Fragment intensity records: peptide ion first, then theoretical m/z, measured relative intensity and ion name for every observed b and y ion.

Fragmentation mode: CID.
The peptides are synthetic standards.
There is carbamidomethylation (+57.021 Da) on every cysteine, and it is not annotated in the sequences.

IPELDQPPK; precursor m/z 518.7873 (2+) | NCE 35
211.144 20 b2
244.166 20 y2
340.187 30 b3
341.218 80 y3
453.271 90 b4
462.245 999 y8^2
469.277 90 y4
568.298 100 b5
584.304 30 y5
696.356 30 b6
697.388 50 y6
826.430 80 y7
923.483 50 y8

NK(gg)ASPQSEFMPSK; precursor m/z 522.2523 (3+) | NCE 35
214.616 20 b3^2
234.145 20 y2
258.132 50 b4^2
305.157 40 y5^2
306.659 30 b5^2
331.198 410 y3
357.188 699 b2
369.678 60 y6^2
370.688 619 b6^2
413.194 410 y7^2
414.204 240 b7^2
428.225 230 b3
462.238 280 y4
478.725 529 b8^2
515.257 340 b4
525.750 60 y9^2
552.259 280 b9^2
569.266 340 y10^2
604.784 999 y11^2
609.307 779 y5
612.310 80 b5
617.780 270 b10^2
666.306 30 b11^2
709.822 70 b12^2
725.853 100 y12^2
738.349 230 y6
740.369 170 b6
825.381 649 y7
827.401 120 b7
953.440 10 y8
956.443 20 b8

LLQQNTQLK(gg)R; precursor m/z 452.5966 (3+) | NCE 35
175.119 60 y1
227.175 240 b2
265.674 20 y3^2
329.703 20 y4^2
355.234 60 b3
380.227 80 y5^2
417.257 130 y2
437.249 110 y6^2
483.293 50 b4
501.278 90 y7^2
530.341 220 y3
565.307 999 y8^2
591.336 10 b9^2
597.336 50 b5
621.849 240 y9^2
658.399 70 y4
698.383 10 b6
826.442 30 b7

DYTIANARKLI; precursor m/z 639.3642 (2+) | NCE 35
245.186 40 y2
279.098 130 b2
373.281 30 y3
380.145 270 b3
393.253 70 y7^2
449.795 160 y8^2
493.229 30 b4
500.319 350 y9^2
517.275 20 b9^2
529.382 100 y4
573.817 979 b10^2
581.851 759 y10^2
600.419 150 y5
714.462 500 y6
749.346 30 b7
785.499 999 y7
898.583 300 y8
905.448 100 b8
999.631 170 y9
1033.542 160 b9